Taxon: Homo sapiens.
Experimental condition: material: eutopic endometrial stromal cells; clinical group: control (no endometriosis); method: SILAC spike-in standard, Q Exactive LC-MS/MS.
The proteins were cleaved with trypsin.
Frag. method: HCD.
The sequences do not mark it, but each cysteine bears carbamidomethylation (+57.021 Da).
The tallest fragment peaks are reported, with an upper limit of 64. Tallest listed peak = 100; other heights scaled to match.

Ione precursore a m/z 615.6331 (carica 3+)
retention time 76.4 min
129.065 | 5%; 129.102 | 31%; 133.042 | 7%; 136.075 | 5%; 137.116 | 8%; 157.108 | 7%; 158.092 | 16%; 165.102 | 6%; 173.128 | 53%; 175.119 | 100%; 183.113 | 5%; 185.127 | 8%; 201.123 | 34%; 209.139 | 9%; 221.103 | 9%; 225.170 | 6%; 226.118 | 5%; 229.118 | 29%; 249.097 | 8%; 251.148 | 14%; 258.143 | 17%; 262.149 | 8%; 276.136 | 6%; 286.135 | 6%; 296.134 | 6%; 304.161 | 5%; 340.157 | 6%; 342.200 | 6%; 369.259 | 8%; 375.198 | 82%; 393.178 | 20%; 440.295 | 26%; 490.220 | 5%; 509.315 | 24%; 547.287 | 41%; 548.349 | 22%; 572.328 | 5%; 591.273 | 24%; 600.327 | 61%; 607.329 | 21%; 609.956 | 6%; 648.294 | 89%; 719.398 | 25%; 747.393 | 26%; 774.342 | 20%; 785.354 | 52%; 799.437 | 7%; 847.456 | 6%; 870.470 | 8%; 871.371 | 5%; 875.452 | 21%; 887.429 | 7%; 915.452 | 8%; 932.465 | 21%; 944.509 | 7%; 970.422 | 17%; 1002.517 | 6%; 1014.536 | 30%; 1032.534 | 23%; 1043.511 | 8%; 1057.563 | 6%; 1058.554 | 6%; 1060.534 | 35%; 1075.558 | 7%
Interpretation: RLVACFQGQHGTDAER [0.99]
Mods: only the fixed ones
Elemental formula: C76H121N27O25S
Mass error: +1.5 ppm
Bonds covered: 13 of 15
Species: Homo sapiens
Interpreted peaks: 133.042 is C(cam) immonium, 157.108 is y1-H2O, 158.092 is y1-NH3, 175.119 is y1, 276.136 is internal FQ, 296.134 is internal HGT, 304.161 is y2, 369.259 is b3, 375.198 is y3, 393.178 is y7^2, 440.295 is b4, 490.220 is y4, 572.328 is a5, 591.273 is y5, 600.327 is b5, 609.956 is precursor-NH3^3, 648.294 is y6, 719.398 is a6, 747.393 is b6, 785.354 is y7, 847.456 is a7, 875.452 is b7, 915.452 is b8-NH3, 932.465 is b8, 970.422 is y9, 1032.534 is a9, 1043.511 is b9-NH3, 1060.534 is b9